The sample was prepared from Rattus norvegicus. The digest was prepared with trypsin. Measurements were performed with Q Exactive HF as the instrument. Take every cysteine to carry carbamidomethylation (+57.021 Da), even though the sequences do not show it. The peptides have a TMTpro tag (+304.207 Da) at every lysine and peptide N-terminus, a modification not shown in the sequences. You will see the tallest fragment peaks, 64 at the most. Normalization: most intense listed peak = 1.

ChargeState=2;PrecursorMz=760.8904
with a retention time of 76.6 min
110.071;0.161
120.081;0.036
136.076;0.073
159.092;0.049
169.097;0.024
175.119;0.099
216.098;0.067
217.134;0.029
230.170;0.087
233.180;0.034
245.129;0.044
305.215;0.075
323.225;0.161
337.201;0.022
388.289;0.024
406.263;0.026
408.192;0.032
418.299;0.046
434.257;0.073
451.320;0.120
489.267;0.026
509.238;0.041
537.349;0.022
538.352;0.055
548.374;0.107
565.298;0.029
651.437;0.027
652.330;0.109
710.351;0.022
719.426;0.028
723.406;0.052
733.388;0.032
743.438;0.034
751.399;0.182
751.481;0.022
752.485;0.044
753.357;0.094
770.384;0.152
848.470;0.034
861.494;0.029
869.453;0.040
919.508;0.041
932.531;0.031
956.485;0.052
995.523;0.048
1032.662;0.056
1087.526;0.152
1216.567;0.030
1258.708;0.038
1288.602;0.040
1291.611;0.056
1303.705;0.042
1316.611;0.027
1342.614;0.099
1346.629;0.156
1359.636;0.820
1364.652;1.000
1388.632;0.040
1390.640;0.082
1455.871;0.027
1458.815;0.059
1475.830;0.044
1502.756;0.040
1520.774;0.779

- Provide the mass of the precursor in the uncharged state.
  It comes to 1519.766 Da, via (m/z − 1.00728) × 2.

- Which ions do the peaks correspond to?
  m/z 120.08: Imm-F
m/z 136.08: Imm-Y
m/z 175.12: y1
m/z 305.22: intact tag
m/z 406.26: a1
m/z 408.19: internal PFY
m/z 434.26: b1
m/z 509.24: y4-17
m/z 565.30: b2
m/z 652.33: b3
m/z 723.41: a4
m/z 733.39: b4-18
m/z 751.40: b4
m/z 753.36: y6-17
m/z 770.38: y6
m/z 869.45: y7
m/z 956.49: y8
m/z 995.52: b6
m/z 1087.53: y9
m/z 1520.77: parent

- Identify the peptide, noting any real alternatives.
  EMSVPFYTSR - 99%

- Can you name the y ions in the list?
  y1, y6, y7, y8 and y9.

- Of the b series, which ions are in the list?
  b1, b2, b3, b4 and b6.

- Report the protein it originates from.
  Gfo/Idh/MocA-like oxidoreductase domain containing 1 (Gfod1, A0ABK0L8X2), residues 45 to 54.

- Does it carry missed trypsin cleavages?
  No missed cleavages.